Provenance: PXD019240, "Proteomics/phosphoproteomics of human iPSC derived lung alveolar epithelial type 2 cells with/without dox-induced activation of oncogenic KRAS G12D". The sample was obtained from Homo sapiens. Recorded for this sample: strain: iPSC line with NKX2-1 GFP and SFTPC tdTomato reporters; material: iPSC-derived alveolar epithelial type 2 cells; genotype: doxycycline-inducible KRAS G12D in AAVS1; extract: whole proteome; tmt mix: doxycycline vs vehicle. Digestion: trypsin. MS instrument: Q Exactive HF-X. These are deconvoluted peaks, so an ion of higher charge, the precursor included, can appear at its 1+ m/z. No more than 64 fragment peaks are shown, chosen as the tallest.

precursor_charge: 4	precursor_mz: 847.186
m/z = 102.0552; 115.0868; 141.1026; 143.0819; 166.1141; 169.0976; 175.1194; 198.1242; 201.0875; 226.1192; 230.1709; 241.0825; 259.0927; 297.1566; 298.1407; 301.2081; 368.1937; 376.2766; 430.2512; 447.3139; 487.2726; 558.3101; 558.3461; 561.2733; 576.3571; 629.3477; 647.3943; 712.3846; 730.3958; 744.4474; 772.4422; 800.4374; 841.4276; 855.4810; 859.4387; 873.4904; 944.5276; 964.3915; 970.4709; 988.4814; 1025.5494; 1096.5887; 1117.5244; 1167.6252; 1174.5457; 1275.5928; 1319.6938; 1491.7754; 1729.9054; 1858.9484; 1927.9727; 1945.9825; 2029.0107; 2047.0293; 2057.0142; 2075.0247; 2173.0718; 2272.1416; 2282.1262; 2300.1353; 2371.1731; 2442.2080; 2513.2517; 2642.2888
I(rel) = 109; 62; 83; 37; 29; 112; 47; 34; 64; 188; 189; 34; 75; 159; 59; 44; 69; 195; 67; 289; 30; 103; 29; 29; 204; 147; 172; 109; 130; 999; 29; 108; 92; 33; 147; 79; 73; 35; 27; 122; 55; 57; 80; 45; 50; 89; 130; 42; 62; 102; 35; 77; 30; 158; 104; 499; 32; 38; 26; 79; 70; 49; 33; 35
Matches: {"[TMT6plex]-AEGAATEEEGTPK[TMT6plex]ESEPQAAAEPAEAK[TMT6plex]": "very high"}
Modified residues: a TMT 6/10/11-plex tag on the N-terminus, a TMT 6/10/11-plex tag on K13 and a TMT 6/10/11-plex tag on K27 | Chemical formula: C135[13C]12H236N33[15N]3O54 | Share of listed intensity explained: 92% | Backbone bonds with an ion: 24 of 26 | Protein match: Brain acid soluble protein 1 (BASP1, P80723) | Position in protein: 26-52 | Taxon: Homo sapiens | Precursor neutral mass: 3384.715 Da | Stretches of unproven order: P12-K13, P17-Q18
Peak identities: 102.0552 (imm E); 115.0868 (int(AA-CO)); 141.1026 (int(PA-CO)); 143.0819 (int(AA)); 169.0976 (int(PA)); 198.1242 (int(PQ-CO)); 201.0875 (int(AE)); 226.1192 (int(PQ)); 230.1709 (tag ion); 241.0825 (int(EE-H2O)); 259.0927 (int(EE)); 297.1566 (int(PQA)); 298.1407 (int(AEP)); 301.2081 (b1); 368.1937 (int(PQAA)); 376.2766 (y1); 430.2512 (b2); 447.3139 (y2); 487.2726 (b3); 558.3101 (b4); 558.3461 (y3-H2O); 576.3571 (y3); 629.3477 (b5); 647.3943 (y4); 712.3846 (b6-H2O); 730.3958 (b6); 744.4474 (y5); 800.4374 (int(PK[TMT6plex]ESE)); 841.4276 (b7-H2O); 855.4810 (y6-H2O); 859.4387 (b7); 873.4904 (y6); 944.5276 (y7); 970.4709 (b8-H2O); 988.4814 (b8); 1117.5244 (b9); 1174.5457 (b10); 1275.5928 (b11); 1729.9054 (b13); 1858.9484 (b14); 1927.9727 (b15-H2O); 1945.9825 (b15); 2047.0293 (a16); 2057.0142 (b16-H2O); 2075.0247 (b16); 2272.1416 (a18); 2282.1262 (b18-H2O); 2300.1353 (b18); 2371.1731 (b19); 2442.2080 (b20); 2513.2517 (b21); 2642.2888 (b22)